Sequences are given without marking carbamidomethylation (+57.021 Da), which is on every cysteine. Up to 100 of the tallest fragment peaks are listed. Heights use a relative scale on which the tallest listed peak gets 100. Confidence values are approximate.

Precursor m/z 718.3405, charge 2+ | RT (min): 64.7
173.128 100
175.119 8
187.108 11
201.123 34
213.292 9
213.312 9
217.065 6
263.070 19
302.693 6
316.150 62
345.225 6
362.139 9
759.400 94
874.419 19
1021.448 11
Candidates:
* SIDVM(ox)DPTSELGR | high
Molecular formula: C58H98N16O24S
Mass error: +0.3 ppm
Intensity explained: 87%
Cleavages seen: 6 of 12
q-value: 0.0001
Stretches of unproven order: S1-I2, V4-M5, P7-E10, L11-G12
Fragment matches: 173.128 a2, 175.119 y1, 201.123 b2, 263.070 internal M(ox)D, 316.150 b3, 345.225 y3, 362.139 internal DVM(ox), 759.400 y7, 874.419 y8

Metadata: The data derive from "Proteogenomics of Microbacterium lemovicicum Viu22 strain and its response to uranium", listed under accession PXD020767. Origin (species): Microbacterium sp. LEw-1055. The sample: strain: Viu22. The sample was digested using trypsin. What were the spectra measured on? Q Exactive HF.